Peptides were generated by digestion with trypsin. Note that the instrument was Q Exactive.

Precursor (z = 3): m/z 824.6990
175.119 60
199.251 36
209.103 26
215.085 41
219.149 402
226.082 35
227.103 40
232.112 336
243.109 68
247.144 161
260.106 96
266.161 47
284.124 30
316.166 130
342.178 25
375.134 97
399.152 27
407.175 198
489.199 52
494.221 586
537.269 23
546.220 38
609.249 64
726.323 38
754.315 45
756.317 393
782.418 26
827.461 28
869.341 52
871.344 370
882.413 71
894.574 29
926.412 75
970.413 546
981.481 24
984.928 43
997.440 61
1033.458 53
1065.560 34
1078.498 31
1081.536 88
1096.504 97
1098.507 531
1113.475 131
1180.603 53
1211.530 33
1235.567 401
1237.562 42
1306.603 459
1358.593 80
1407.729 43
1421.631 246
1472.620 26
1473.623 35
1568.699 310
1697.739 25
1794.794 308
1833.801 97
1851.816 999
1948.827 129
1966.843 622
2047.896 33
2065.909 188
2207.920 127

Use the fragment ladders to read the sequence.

Neutral mass 2471.075 Da (precursor m/z 824.6990, 3+).

y ladder, starting at 19.018 for water plus a proton, read from the C-terminus:
y1 175.119: +156.101 = R
y(n) 494.221: +319.102 = unidentified residues
y(n) 609.249: +115.028 = D
y(n) 756.317: +147.068 = F
y(n) 871.344: +115.027 = D
y(n) 970.413: +99.069 = V
y(n) 1098.507: +128.094 = K
y(n) 1235.567: +137.060 = H
y(n) 1306.603: +71.036 = A
y(n) 1421.631: +115.028 = D
y(n) 1568.699: +147.068 = F
y(n) 1697.739: +129.040 = E
y(n) 1794.794: +97.055 = P
y(n) 1851.816: +57.022 = G
y(n) 1966.843: +115.027 = D
y(n) 2065.909: +99.066 = V
What remains between the final y ion and the whole peptide (MH+)? 406.17 = unidentified residues

With a proton (1.007) as the starting point, the b ladder from the N-terminus reads:
b2 247.144: +246.137 = possibly F + V (order not shown)
b3 407.175: +160.031 = C(+57.02)

Result: [246.137]C(+57.02)VDGPEFDAHKVDFD[319.102]R, incomplete where a mass is shown.

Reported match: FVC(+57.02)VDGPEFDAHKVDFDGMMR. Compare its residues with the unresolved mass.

The gap of 246.137 is FV, calculated 246.137.
The gap of 319.102 is GMM, calculated 319.102.
The peptide's calculated mass is 2471.071 Da.

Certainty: high
Ion assignments:
175.119 y1
494.221 y4
609.249 y5
756.317 y6
871.344 y7
970.413 y8
1098.507 y9
1235.567 y10
1306.603 y11
1421.631 y12
1568.699 y13
1697.739 y14
1794.794 y15
1851.816 y16
926.412 y16++
1966.843 y17
2065.909 y18
1033.458 y18++
1113.475 y19++
247.144 b2
407.175 b3
1833.801 y16-H2O
1948.827 y17-H2O
2047.896 y18-H2O
2207.920 y19-H2O
219.149 a2
209.103 internal-AH
227.103 internal-PE
232.112 internal-VC(+57.02)-CO
260.106 internal-VC(+57.02)
266.161 internal-HK
284.124 internal-GPE
375.134 internal-C(+57.02)VD
399.152 internal-DGPE
489.199 internal-PEFD
Another precursor seems to contribute: NQVQVSMNLVNFEK/2 at m/z 825.42, with b2 243.109, b3 342.178, y4 537.269, y9 1081.536, y10 1180.603, y12 1407.729